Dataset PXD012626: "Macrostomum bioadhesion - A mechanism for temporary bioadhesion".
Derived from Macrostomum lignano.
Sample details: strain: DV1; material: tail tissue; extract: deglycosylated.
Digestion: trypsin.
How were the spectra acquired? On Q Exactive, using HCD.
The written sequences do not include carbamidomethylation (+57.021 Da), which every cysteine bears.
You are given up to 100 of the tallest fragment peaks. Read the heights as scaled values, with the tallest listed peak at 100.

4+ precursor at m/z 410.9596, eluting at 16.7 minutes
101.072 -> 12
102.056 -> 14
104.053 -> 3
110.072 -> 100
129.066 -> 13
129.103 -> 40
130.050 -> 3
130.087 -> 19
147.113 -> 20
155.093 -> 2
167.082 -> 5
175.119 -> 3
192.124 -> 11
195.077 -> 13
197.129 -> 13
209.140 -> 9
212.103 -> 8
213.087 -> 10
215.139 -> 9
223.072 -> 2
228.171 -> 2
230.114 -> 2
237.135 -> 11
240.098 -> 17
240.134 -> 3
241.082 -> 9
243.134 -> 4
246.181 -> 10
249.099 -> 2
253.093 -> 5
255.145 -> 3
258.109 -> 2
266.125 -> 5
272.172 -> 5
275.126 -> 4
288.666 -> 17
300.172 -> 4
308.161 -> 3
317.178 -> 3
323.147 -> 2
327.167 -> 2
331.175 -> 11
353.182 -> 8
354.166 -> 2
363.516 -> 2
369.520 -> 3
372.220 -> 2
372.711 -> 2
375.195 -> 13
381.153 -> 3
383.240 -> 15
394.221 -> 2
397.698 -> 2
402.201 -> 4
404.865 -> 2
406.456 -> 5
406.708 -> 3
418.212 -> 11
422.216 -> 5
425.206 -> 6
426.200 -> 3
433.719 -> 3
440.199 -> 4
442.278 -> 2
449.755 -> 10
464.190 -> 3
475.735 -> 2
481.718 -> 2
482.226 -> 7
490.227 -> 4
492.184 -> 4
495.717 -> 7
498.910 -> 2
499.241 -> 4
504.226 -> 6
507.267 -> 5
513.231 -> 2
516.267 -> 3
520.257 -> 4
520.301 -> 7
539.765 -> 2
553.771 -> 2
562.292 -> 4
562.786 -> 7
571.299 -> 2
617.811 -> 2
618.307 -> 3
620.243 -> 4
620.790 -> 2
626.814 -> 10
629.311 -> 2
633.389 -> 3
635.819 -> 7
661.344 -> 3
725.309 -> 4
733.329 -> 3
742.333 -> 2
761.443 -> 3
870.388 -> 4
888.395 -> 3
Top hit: QEIEQDHQLHHVK
Assignment confidence: firm
Modified residues: none
Intensity explained: 64%
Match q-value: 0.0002
From protein: Thymosin beta (BOX15_Mlig018236g1, A0A267EH22)
Position in protein: 47-59
Organism: Macrostomum lignano
Order taken from the database: Q1-E2
Explained peaks: y1+ at 147.11 | y2+ at 246.18 | y3+ at 383.24 | y3++ at 192.12 | y4+ at 520.30 | y5+ at 633.39 | y6+ at 761.44 | y7++ at 449.76 | y7+++ at 300.17 | y8++ at 507.27 | y9++ at 571.30 | y10++ at 635.82 | b2+ at 258.11 | b12+++ at 498.91 | y1-H2O+ at 129.10 | y1-NH3+ at 130.09 | y2-H2O+ at 228.17 | y6-NH3++ at 372.71 | y9-H2O++ at 562.29 | y9-NH3++ at 562.79 | y10-H2O++ at 626.81 | b2-H2O+ at 240.10 | b2-NH3+ at 241.08 | b3-H2O+ at 353.18 | b3-NH3+ at 354.17 | b4-H2O+ at 482.23 | b6-H2O+ at 725.31 | b8-H2O++ at 495.72 | b10-H2O++ at 620.79 | a1+ at 101.07 | a2+ at 230.11 | precursor-H2O++++ at 406.46 | internal-HV-CO at 209.14 | internal-EI-CO at 215.14 | internal-HV at 237.14 | internal-EI at 243.13 | internal-DH at 253.09 | internal-HQ at 266.13 | internal-HH at 275.13 | internal-QDH at 381.15 | internal-HQLH at 516.27 | E immonium at 102.06 | H immonium at 110.07 | precursor-H2O++++ 13C at 406.71 | b12+++ 13C at 499.24